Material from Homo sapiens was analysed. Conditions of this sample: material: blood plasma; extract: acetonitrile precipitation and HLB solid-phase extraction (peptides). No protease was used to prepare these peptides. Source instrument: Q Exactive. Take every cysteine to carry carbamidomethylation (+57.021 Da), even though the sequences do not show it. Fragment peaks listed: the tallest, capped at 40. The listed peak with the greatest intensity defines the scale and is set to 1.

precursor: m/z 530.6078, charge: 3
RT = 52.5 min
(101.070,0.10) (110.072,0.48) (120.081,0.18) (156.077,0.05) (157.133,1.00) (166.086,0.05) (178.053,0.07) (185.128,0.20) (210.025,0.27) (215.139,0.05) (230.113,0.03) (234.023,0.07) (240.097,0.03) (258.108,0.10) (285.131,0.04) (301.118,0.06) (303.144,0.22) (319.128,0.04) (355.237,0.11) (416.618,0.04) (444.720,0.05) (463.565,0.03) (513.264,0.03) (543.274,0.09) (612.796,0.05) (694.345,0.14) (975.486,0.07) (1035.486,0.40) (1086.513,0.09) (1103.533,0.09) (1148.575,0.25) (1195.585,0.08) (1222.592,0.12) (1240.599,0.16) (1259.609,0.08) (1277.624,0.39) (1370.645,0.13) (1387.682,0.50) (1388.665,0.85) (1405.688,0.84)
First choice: AIQEIFNRVSEHF, 99%
Molecular formula: C72H108N20O21 | Monoisotopic mass: 1588.7998 Da | Precursor error: +1.1 ppm | Backbone bonds with an ion: 7 of 12 | Species: Homo sapiens | Stretches of unproven order: A1-I2, N7-E11
Interpreted peaks: 101.070 [immonium Q]; 110.072 [immonium H]; 120.081 [immonium F]; 157.133 [a2+]; 166.086 [y1+]; 185.128 [b2+]; 230.113 [int(QE-CO)]; 240.097 [int(QE-H2O)]; 258.108 [int(QE)]; 303.144 [y2+]; 444.720 [y7++]; 694.345 [y11-H2O++]; 1035.486 [y8+]; 1148.575 [y9+]; 1259.609 [y10-H2O+]; 1277.624 [y10+]; 1387.682 [y11-H2O+]; 1388.665 [y11-NH3+]; 1405.688 [y11+]